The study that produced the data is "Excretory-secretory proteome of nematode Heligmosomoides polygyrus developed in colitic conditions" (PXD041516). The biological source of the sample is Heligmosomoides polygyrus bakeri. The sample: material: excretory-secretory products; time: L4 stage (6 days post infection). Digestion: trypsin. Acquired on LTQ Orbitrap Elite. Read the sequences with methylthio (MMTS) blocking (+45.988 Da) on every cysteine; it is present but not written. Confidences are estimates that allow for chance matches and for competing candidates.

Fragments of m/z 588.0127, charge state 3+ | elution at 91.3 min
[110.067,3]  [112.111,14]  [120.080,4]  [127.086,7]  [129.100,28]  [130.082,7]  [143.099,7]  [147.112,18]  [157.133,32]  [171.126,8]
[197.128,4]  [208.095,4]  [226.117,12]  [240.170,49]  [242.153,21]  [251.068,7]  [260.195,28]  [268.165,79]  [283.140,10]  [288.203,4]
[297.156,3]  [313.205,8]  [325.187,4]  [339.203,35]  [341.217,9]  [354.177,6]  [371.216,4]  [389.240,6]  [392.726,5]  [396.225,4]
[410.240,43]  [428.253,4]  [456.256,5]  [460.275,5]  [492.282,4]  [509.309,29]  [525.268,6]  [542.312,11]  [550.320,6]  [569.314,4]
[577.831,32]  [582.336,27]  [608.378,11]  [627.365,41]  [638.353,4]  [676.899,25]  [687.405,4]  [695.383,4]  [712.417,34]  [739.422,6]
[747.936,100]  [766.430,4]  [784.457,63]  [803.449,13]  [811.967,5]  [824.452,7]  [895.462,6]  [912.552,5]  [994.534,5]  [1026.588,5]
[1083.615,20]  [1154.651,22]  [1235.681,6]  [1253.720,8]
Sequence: [+26.0157]-IQAAVVAGNKPNLAELK (highly likely)
Precursor mass error: +0.8 ppm
Matched intensity: 77%
Bond coverage: 15 of 16
Order taken from the database: N12-L13
Annotation: 147.112: y1, 260.195: y2, 389.240: y3, 460.275: y4, 687.405: y6, 784.457: y7, 912.552: y8, 1026.588: y9, 1083.615: y10, 542.312: y10 2+, 1154.651: y11, 577.831: y11 2+, 1253.720: y12, 627.365: y12 2+, 676.899: y13 2+, 712.417: y14 2+, 747.936: y15 2+, 811.967: y16 2+, 268.165: b2, 339.203: b3, 410.240: b4, 509.309: b5, 608.378: b6, 569.314: y11-NH3 2+, 739.422: y15-NH3 2+, 803.449: y16-NH3 2+, 492.282: b5-NH3, 112.111: a1, 240.170: a2, 582.336: prec-NH3 3+, 325.187: internal-PNL, 341.217: internal-AAVV, 396.225: internal-PNLA, 525.268: internal-PNLAE, 638.353: internal-PNLAEL